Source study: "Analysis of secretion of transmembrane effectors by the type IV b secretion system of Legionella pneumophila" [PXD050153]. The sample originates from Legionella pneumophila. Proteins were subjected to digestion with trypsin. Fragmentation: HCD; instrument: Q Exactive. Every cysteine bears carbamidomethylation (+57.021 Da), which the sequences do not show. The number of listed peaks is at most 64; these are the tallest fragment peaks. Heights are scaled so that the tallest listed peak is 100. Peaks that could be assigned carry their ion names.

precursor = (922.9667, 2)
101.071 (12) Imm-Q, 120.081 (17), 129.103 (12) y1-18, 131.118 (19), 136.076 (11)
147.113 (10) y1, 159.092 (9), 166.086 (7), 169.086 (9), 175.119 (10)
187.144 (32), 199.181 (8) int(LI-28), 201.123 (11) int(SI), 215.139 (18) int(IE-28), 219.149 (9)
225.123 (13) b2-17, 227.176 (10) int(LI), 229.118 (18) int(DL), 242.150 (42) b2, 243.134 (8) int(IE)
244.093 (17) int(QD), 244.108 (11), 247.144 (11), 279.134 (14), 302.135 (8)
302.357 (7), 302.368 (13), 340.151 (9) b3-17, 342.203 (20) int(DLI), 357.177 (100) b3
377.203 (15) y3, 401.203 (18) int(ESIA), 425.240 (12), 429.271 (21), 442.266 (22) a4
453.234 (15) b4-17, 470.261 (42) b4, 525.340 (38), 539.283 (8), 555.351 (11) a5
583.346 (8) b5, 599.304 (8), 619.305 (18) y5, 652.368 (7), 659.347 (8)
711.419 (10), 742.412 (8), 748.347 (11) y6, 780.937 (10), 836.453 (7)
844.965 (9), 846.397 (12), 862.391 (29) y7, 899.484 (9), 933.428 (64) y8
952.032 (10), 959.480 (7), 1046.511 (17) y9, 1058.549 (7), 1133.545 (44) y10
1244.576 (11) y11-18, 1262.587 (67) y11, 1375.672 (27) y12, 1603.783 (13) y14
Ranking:
1) LQDLIESIANENQTEK, high
PTMs: none
Error: +1.4 ppm
Share of listed intensity explained: 66%
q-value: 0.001